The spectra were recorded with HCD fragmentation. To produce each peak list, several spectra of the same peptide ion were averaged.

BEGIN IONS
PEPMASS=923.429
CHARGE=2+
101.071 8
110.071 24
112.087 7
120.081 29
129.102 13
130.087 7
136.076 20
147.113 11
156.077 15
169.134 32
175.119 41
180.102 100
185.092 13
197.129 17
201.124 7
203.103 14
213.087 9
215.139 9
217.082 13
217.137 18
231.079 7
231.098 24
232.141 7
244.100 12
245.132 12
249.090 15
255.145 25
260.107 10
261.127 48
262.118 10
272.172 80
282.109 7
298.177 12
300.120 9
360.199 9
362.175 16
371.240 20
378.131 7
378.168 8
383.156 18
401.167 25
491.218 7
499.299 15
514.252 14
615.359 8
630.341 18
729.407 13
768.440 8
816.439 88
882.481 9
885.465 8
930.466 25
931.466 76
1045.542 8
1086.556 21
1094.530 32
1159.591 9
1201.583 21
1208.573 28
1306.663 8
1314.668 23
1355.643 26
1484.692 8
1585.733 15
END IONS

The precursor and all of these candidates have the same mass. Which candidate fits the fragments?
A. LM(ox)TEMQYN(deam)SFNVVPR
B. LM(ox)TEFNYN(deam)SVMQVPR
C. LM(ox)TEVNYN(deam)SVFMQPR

B, which is LM(ox)TEFNYN(deam)SVMQVPR. Matches (b and y ions) = 9 for A, 16 for B and 8 for C.

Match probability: 99%
Fragment ions:
imm(Q)	101.071
imm(R-NH3)	112.087
imm(F)	120.081
imm(Y)	136.076
y1	175.119
b2-CH4SO	197.129
internal-TE-CO	203.103
internal-TE-H2O	213.087
internal-M(ox)T-H2O	231.079
internal-TE	231.098
internal-M(ox)T	249.090
y2-NH3	255.145
internal-MQ	260.107
b2	261.127
internal-FN	262.118
y2	272.172
b3-CH4SO	298.177
b3	362.175
y3	371.240
internal-M(ox)TE	378.131
internal-TEF	378.168
b4	491.218
y4	499.299
y5	630.341
y6	729.407
y7	816.439
y8	931.466
y9	1094.530
y10	1208.573
y11	1355.643
y12	1484.692
y13	1585.733